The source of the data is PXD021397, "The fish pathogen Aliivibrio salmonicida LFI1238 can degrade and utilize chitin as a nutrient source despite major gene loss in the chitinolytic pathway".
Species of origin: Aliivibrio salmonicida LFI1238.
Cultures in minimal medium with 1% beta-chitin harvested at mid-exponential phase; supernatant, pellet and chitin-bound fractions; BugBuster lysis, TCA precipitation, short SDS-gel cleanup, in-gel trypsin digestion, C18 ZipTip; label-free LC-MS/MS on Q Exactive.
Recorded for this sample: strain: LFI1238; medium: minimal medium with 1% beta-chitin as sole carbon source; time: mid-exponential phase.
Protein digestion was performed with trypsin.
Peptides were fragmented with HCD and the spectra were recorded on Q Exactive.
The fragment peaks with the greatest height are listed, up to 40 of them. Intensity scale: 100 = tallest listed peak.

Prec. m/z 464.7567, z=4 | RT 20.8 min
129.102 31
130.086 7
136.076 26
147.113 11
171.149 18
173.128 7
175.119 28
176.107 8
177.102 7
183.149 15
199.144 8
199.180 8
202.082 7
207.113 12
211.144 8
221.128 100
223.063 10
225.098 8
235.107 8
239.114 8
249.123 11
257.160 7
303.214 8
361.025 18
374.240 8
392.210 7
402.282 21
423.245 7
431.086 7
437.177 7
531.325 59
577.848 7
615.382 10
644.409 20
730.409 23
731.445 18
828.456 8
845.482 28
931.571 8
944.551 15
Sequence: TFQTHSPIVNSIEVKR (confident, 99%)
Mods: none
Chemical formula: C82H134N24O25
Error: +1.3 ppm
Share of listed intensity explained: 61%
Bond coverage: 10 of 15
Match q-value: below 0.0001
Taxon: Aliivibrio salmonicida
Order not shown by the fragments: T1-F2, Q3-S6, P7-I8
Annotated peaks: a2 at 221.13 | y4 at 531.33 | y1 at 175.12 | y7 at 845.48 | y3 at 402.28 | y5 at 644.41 | y6 at 731.45 | y8 at 944.55 | int PI-CO at 183.15 | b2 at 249.12 | y2 at 303.21 | int TH at 239.11 | int PI at 211.14 | int HS at 225.10 | y7-NH3 at 828.46 | y7++ at 423.25 | y10++ at 577.85 | y4-H2O++ at 257.16 | int NS at 202.08